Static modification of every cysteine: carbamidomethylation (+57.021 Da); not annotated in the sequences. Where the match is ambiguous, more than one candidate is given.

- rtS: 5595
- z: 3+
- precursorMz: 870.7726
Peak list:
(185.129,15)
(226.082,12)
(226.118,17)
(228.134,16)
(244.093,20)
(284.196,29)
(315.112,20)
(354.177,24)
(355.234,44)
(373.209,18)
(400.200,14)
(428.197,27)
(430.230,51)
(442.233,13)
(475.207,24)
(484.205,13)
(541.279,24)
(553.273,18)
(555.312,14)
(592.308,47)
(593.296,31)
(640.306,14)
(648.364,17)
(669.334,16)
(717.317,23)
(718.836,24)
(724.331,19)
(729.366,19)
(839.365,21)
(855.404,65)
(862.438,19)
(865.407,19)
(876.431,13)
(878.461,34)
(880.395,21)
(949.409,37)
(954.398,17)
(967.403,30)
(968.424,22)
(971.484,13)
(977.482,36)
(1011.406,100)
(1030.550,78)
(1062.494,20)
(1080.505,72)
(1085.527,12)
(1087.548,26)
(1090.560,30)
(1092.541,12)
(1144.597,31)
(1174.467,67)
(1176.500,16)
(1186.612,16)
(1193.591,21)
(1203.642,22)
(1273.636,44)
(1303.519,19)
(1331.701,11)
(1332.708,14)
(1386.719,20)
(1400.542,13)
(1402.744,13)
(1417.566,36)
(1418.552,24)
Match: PCGIIQGEPGAQAQLITFHPSFNK
Probability correct: 99%
Monoisotopic mass: 2609.3060 Da
Precursor error: -3.9 ppm
Share of listed intensity explained: 39%
Cleavages seen: 14 of 23
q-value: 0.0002
Taxon: Cricetulus griseus
Termini: one end was not made by the enzyme
Interpreted peaks: 226.12 [int. PGA] | 284.20 [int. GII] | 315.11 [b3] | 354.18 [int. PGAQ] | 355.23 [int. IIQ] | 400.20 [a4] | 428.20 [b4] | 541.28 [b5] | 553.27 [int. PGAQAQ] | 592.31 [y5] | 669.33 [b6] | 729.37 [y6] | 855.40 [b8] | 876.43 [y7] | 878.46 [y16++] | 971.48 [y18++] | 977.48 [y8] | 1062.49 [b11-H2O] | 1080.51 [b11] | 1090.56 [y9] | 1186.61 [y10-NH3] | 1203.64 [y10] | 1331.70 [y11] | 1332.71 [y11 iso1] | 1402.74 [y12]

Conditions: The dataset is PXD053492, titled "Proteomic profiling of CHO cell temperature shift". The sample analysed here came from Cricetulus griseus. Sample conditions: strain: CHO-K1 (monoclonal antibody producing); material: cells; medium: SFM-II; treatment: 37 °C (no shift). Protease for the digest: trypsin. The fragmentation method was HCD, and the measurements were made on Orbitrap Eclipse.